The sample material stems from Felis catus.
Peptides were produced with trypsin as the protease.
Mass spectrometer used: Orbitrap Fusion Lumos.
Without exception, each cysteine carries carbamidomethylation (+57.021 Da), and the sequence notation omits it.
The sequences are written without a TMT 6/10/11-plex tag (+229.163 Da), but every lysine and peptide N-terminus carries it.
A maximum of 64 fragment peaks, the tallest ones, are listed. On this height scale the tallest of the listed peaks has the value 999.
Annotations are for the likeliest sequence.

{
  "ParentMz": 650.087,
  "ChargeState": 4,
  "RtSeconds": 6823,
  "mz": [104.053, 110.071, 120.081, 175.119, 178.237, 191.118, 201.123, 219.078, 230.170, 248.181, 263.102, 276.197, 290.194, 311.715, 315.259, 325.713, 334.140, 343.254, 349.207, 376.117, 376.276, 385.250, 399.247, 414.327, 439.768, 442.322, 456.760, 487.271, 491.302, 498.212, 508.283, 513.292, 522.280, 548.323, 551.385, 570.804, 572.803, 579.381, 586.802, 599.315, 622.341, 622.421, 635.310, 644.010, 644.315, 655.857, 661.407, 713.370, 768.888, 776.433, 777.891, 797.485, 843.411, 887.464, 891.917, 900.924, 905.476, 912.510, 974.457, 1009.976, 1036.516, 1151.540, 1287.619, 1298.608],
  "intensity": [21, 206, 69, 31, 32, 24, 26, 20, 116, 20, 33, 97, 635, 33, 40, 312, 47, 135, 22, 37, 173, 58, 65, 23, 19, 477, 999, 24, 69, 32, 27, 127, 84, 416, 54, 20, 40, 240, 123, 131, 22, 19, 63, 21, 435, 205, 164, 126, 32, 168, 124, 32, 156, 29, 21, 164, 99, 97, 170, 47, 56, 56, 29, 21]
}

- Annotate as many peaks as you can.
  imm M 104.05, imm H 110.07, imm F 120.08, y1 175.12, cleaved tag 230.17, FD internal 263.10, b3^2+ 290.19, a1 315.26, b4^2+ 325.71, AFD internal 334.14, b1 343.25, DME internal 376.12, b5^2+ 399.25, a2 414.33, b2 442.32, b6^2+ 456.76, y3 498.21, y6^2+ 513.29, b7^2+ 522.28, a3 551.39, y7^2+ 570.80, b3 579.38, b8^2+ 586.80, y8^2+ 599.32, b9-H2O^2+ 635.31, b13^3+ 644.01, b9^2+ 644.32, y9^2+ 655.86, y10^2+ 713.37, y11-H2O^2+ 768.89, y11^2+ 777.89, b5 797.49, y12^2+ 843.41, y13-H2O^2+ 891.92, y13^2+ 900.92, b6 912.51, y14^2+ 974.46, y15^2+ 1009.98, b9 1287.62

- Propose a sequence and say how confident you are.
  IVHAFDMEDLGDKAVYCR (confidence 99%)

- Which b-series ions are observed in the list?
  b1, b2, b3, b4, b5, b6, b7, b8, b9 and b13.

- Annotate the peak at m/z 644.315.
  The identity of the m/z 644.315 peak is b9^2+: the first 9 residues (IVHAFDMED), charge 2+.

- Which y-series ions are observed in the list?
  y1, y3, y6, y7, y8, y9, y10, y11, y12, y13, y14 and y15.

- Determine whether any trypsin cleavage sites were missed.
  Count: 1. Location: after K13.